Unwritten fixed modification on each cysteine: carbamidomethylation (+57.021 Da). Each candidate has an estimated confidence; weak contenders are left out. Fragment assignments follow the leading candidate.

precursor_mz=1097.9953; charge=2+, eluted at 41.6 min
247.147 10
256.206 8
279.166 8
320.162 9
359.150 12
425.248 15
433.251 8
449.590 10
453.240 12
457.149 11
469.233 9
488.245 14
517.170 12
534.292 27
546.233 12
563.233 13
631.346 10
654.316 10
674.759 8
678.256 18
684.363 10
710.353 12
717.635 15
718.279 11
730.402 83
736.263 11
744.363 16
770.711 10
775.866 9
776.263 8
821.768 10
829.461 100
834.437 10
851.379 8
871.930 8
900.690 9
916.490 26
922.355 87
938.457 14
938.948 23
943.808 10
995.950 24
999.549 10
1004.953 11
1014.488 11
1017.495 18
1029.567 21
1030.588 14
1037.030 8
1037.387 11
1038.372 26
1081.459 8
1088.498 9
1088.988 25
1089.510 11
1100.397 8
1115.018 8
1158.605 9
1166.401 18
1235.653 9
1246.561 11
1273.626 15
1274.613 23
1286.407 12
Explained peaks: 678.256 [y5]; 730.402 [b6]; 829.461 [b7]; 871.930 [b15-18(2+)]; 916.490 [b8]; 922.355 [y7]; 938.457 [b16(2+)]; 938.948 [b16(2+) M+1]; 995.950 [b17(2+)]; 1029.567 [b9]; 1030.588 [b9 M+1]; 1037.387 [y8]; 1088.988 [precursor-18(2+)]; 1089.510 [precursor-17(2+)]; 1158.605 [b10]; 1166.401 [y9]; 1273.626 [b11]; 1274.613 [b11 M+1]
Candidate: VRDYPVVSIEDPFDQDDW [confident]
PTMs: none; Monoisotopic mass: 2193.9855 Da; Explained intensity: 51%; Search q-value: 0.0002; Source protein: Gamma-enolase (ENO2, P09104); Organism: Homo sapiens; Order not fixed by the main ion series: V1-V6, P12-F13, D14-D16

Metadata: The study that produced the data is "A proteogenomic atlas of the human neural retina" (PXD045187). Species: Homo sapiens. Sample details: material: neural retina; clinical group: healthy (no visual impairment). Enzymatic digestion was performed using chymotrypsin. The experiment used timsTOF Pro 2 as its mass spectrometer.